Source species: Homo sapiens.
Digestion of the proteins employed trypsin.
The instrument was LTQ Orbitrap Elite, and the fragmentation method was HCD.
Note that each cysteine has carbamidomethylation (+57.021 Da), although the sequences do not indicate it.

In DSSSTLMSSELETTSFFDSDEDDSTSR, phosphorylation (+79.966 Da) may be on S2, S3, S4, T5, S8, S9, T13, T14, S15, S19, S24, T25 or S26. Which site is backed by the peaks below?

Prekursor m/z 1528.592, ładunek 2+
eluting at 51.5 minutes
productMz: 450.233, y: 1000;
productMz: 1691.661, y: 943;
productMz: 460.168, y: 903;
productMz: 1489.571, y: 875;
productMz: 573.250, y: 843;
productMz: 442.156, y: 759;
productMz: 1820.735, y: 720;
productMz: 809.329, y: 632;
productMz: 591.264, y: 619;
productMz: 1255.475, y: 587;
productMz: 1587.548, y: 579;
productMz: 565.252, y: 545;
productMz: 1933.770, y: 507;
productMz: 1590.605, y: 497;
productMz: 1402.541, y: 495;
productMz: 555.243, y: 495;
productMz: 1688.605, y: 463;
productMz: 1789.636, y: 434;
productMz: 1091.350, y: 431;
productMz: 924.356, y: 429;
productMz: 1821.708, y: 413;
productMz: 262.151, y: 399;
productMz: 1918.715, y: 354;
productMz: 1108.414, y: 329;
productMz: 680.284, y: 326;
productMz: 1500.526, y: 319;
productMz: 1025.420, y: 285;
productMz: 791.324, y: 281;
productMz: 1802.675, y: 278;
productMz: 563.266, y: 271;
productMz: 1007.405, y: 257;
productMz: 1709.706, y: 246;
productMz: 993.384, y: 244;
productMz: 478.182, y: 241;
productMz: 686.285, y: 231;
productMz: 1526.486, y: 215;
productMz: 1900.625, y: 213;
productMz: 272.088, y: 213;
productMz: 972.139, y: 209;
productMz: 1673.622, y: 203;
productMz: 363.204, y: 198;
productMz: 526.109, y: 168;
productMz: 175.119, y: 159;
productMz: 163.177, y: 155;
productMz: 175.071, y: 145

Judged by y9 at 1091.350 and y12 at 1500.526, the fit is to S19 and not to S15. y9 at 1091.350, y12 at 1500.526 and y13 at 1587.548 can be matched with the modification on S19, but not with it on T14. Fits S19, not S24: y4 at 450.233, y5 at 565.252 and y8 at 924.356. Answer: S19 (DSSSTLMSSELETTSFFDS(ph)DEDDSTSR).

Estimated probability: 99%
Ions assigned:
  175.071 a2
  175.119 y1
  262.151 y2
  272.088 b3-H2O
  363.204 y3
  450.233 y4
  460.168 b5-H2O
  478.182 b5
  563.266 a6
  565.252 y5
  573.250 b6-H2O
  591.264 b6
  680.284 y6
  791.324 b8-H2O
  809.329 b8
  924.356 y8
  993.384 y9-H3PO4
  1007.405 b10-H2O
  1025.420 b10
  1091.350 y9
  1108.414 y10-H3PO4
  1255.475 y11-H3PO4
  1402.541 y12-H3PO4
  1489.571 y13-H3PO4
  1500.526 y12
  1587.548 y13
  1590.605 y14-H3PO4
  1688.605 y14
  1691.661 y15-H3PO4
  1789.636 y15
  1820.735 y16-H3PO4
  1918.715 y16
  1933.770 y17-H3PO4